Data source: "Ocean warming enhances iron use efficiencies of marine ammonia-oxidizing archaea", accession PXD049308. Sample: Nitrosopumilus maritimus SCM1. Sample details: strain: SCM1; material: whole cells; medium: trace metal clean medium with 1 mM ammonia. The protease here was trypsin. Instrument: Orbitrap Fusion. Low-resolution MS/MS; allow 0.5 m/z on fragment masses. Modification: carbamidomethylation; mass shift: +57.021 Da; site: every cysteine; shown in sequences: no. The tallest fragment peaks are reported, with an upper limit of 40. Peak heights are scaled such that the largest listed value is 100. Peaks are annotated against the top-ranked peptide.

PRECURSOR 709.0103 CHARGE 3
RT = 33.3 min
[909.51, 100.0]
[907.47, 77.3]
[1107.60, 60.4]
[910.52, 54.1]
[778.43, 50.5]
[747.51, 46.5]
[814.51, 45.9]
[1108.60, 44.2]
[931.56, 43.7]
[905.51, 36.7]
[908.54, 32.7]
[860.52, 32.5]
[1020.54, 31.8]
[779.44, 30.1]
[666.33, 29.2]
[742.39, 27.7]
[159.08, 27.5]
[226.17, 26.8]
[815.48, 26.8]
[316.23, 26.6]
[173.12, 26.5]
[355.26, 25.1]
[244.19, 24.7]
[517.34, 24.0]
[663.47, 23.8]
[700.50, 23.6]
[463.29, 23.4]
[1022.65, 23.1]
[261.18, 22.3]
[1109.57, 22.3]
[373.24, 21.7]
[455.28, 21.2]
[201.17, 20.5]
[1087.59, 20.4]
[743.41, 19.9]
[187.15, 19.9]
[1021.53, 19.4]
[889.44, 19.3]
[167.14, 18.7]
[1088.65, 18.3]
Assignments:
* 463.29 = y4
* 663.47 = y6
* 778.43 = y7
* 907.47 = y8
* 1020.54 = y9
* 1107.60 = y10
* 187.15 = b2
* 517.34 = b5
* 742.39 = b7
* 905.51 = b8
* 201.17 = y2-NH3
* 1087.59 = b10-H2O
* 159.08 = a2
* 779.44 = y7 isotope
* 908.54 = y8 isotope
* 1021.53 = y9 isotope
* 1108.60 = y10 isotope
Peptide candidates:
1. VSTDNPQYLSLEDTVNMAK (99%)
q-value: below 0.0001 | From protein: Aldo/keto reductase (Nmar_0937, A9A2C2) | Residues: 221-239 | Measured neutral mass: 2124.009 Da | Stretches of unproven order: V1-S2, T3-N5, P6-Q7, T14-V15, N16-K19